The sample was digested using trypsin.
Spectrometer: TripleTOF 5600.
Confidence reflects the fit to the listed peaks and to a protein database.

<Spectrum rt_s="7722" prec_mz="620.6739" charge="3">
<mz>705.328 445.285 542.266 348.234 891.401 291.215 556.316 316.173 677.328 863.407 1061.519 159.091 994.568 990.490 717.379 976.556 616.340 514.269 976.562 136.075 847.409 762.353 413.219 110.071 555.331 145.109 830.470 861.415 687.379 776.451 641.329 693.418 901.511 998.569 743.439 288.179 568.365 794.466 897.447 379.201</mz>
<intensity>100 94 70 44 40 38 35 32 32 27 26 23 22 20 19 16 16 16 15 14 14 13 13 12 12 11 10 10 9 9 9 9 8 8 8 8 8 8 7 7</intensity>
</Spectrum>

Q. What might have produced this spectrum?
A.
* (itraq4)-GNPEYWVALIQPGK(itraq4)	0.99

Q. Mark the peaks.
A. y1 = 291.215 | y2 = 348.234 | y3 = 445.285 | b2 = 316.173 | b3 = 413.219 | b4 = 542.266 | b5 = 705.328 | b6 = 891.401 | b7 = 990.490 | b8 = 1061.519 | y4-H2O = 555.331 | y4-NH3 = 556.316 | a2 = 288.179 | a4 = 514.269 | a6 = 863.407 | Y immonium = 136.075 | W immonium = 159.091 | cleaved tag = 145.109

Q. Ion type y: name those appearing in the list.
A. y1, y2 and y3.

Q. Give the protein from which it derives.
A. Large ribosomal subunit protein uL16 (rplP, B5ELY6), residues 88 to 101.